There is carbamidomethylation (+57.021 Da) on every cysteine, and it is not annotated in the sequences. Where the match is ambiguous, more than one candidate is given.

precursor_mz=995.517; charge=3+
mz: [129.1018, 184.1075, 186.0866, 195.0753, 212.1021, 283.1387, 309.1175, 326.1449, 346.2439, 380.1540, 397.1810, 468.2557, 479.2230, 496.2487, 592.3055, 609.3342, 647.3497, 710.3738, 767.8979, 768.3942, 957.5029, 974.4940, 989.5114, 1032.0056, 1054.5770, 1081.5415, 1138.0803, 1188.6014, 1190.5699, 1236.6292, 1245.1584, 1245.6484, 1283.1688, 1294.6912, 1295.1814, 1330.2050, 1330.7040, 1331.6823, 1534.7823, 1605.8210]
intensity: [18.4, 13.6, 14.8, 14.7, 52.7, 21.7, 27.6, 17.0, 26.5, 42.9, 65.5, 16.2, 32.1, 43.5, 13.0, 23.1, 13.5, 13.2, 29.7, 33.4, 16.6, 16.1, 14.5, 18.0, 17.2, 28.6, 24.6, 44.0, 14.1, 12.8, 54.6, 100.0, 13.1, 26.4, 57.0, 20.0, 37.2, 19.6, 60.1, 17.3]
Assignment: NPNAVLTLVDDNLAPEYQKELWDAKK
Estimated confidence: almost certain
Modified residues: none; Intensity explained: 81%; Bond coverage: 14 of 25; Protein match: Ras GTPase-activating-like protein IQGAP2 (IQGAP2, Q13576); Measured neutral mass: 2983.529 Da; Residues whose order the peaks leave open: D11-L13, P15-L21, W22-D23, A24-K26
Explained peaks: 129.10 is y1-H2O, 184.11 is a2, 186.09 is NA internal, 195.08 is b2-NH3, 212.10 is b2, 283.14 is PNA internal, 309.12 is b3-NH3, 326.14 is b3, 346.24 is y3, 380.15 is b4-NH3, 397.18 is b4, 468.26 is a5, 479.22 is b5-NH3, 496.25 is b5, 592.31 is b6-NH3, 609.33 is b6, 647.35 is y5, 710.37 is b7, 767.90 is y12²⁺, 768.39 is y12²⁺ 13C, 957.50 is y25³⁺, 974.49 is y16²⁺, 989.51 is parent-H2O³⁺, 1032.01 is y17²⁺, 1081.54 is y18²⁺, 1138.08 is y19²⁺, 1188.60 is y20²⁺, 1236.63 is y21-NH3²⁺, 1245.16 is y21²⁺, 1294.69 is y22²⁺, 1330.21 is y23²⁺, 1330.70 is y23²⁺ 13C, 1534.78 is y12, 1605.82 is y13

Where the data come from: Sample from Homo sapiens. The sample: extract: whole proteome; method: triplex SILAC (light/medium/heavy), basic reversed-phase fractionation, Q Exactive; silac mix: light lenalidomide 1 uM, medium lenalidomide 10 uM, heavy DMSO; fraction: 11. Digest: trypsin. The experiment used HCD for fragmentation.